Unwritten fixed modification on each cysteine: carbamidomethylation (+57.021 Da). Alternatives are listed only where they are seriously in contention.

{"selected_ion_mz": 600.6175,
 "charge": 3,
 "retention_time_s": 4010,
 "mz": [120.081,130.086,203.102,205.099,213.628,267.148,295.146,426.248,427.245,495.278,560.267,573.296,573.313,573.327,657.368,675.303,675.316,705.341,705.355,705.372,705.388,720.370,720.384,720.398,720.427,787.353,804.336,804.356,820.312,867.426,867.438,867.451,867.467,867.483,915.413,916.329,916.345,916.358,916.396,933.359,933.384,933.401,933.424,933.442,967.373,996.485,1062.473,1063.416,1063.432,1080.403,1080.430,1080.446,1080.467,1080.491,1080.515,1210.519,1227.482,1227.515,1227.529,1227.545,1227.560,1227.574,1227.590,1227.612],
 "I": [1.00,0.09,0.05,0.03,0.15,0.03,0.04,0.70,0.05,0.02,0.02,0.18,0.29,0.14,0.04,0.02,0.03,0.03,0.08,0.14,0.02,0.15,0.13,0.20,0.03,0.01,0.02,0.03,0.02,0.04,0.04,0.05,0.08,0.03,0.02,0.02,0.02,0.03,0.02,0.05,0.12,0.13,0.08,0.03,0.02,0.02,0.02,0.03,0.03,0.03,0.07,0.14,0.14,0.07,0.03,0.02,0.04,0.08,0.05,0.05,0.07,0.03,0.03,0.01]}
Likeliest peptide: IFGNQDEEFFFPGPR
Certainty: strong, 90%
Modifications: none
Error: -0.5 ppm
Intensity explained: 54%
Assignments: 120.08 imm(F), 426.25 y4, 573.31 y5, 213.63 y4++, 1080.47 b9, 720.38 y6, 933.40 b8, 867.45 y7, 1227.53 b10, 295.15 int FF, 205.10 int FG, 804.36 b7, 267.15 int FF-CO, 1063.43 b9-NH3, 675.32 b6, 916.36 b8-NH3, 1210.52 b10-NH3, 1062.47 b9-H2O, 996.49 y8

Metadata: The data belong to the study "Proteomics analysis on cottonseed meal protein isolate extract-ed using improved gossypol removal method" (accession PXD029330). Taxonomy: Gossypium hirsutum. Conditions of this sample: material: cottonseed meal protein isolate; treatment: gossypol removal (phosphoric acid in ethanol). The protease here was trypsin. Acquired on TripleTOF 6600.